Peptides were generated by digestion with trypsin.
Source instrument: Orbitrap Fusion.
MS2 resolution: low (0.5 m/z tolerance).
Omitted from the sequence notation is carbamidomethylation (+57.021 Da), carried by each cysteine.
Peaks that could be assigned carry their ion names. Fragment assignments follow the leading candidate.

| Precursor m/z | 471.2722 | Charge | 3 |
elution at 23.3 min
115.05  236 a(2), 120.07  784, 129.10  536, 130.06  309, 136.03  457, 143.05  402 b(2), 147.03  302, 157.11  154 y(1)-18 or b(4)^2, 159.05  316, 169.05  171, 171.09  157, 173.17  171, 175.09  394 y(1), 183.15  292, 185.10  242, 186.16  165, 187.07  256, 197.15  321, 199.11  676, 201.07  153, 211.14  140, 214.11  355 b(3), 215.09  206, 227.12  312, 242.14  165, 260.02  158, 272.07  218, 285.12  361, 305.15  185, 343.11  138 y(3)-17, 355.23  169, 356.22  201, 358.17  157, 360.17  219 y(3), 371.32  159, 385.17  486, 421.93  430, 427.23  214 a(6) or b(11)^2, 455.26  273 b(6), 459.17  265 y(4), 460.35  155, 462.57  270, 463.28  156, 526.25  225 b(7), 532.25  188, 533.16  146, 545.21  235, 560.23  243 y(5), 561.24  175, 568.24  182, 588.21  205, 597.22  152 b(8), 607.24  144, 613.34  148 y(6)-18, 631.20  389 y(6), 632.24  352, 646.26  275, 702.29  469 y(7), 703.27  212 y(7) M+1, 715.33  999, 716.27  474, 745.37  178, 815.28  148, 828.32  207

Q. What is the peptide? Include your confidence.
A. AAAVAAAAIAATVQGR
Match probability: 0.99

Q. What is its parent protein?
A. RE74585p (Dmel\CG9775, Q9VN39, Drosophila melanogaster), residues 318 to 333.